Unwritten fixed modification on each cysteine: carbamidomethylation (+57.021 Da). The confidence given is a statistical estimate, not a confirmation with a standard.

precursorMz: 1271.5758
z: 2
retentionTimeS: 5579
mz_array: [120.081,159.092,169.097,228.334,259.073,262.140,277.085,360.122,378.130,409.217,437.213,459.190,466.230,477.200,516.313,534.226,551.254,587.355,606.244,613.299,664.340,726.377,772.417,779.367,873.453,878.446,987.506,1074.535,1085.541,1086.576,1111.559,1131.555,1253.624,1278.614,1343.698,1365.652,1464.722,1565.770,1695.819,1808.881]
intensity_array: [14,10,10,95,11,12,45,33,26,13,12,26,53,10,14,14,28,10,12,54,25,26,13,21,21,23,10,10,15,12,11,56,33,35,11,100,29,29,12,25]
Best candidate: M[+15.9949]ETVEQNETVSFGSNFLFGFDK - firm
Mods: oxidation on M1
Elemental formula: C113H164N26O39S
Calculated monoisotopic mass: 2541.1370 Da
Share of listed intensity explained: 62%
Source protein: Outer membrane protein class 4 (rmpM, A0AAX2J3D6)
Residues whose order the peaks leave open: M1-E2, N7-E8, G19-F20, D21-K22
Annotated peaks: 120.081 [imm. F], 259.073 [b2-H2O], 262.140 [y2], 277.085 [b2], 360.122 [b3-H2O], 378.130 [b3], 459.190 [b4-H2O], 466.230 [y4], 477.200 [b4], 606.244 [b5], 613.299 [y5], 726.377 [y6], 873.453 [y7], 987.506 [y8], 1074.535 [y9], 1131.555 [y10], 1278.614 [y11], 1365.652 [y12], 1464.722 [y13], 1565.770 [y14], 1808.881 [y16]

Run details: The sample under study is from Kingella kingae PYKK081. Conditions of this sample: strain: KK03; genotype: wild type; material: purified type IV pili; medium: chocolate agar. The proteins underwent trypsin digestion. For these measurements the instrument was Orbitrap Exploris 480.